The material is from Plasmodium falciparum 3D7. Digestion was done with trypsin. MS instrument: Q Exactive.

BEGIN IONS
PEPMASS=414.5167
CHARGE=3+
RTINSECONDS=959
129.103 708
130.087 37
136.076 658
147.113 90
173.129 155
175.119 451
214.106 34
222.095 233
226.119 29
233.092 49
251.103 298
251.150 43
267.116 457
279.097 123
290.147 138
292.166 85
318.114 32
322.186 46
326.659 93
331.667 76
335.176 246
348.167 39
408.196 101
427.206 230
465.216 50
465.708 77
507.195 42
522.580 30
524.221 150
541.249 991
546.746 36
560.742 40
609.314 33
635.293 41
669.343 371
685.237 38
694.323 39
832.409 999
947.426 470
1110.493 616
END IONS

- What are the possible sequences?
  MYDYKNHDR, 99%

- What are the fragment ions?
  175.119: y1 +R, 290.147: y2 +D, 427.206: y3 +H, 214.106: y3(2+), 541.249: y4 +N, 669.343: y5 +K, 335.176: y5(2+), 832.409: y6 +Y, 947.426: y7 +D, 1110.493: y8 +Y, 524.221: y4-NH3, 326.659: y5-NH3(2+), 408.196: y6-NH3(2+), 465.216: y7-H2O(2+), 465.708: y7-NH3(2+), 546.746: y8-H2O(2+), 267.116: a2, 251.103: int. YD-CO, 279.097: int. YD, 292.166: int. YK, 136.076: imm. Y

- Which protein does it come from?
  Thioredoxin-related protein, putative (PF3D7_1352500, Q8IDH5), residues 111 to 119.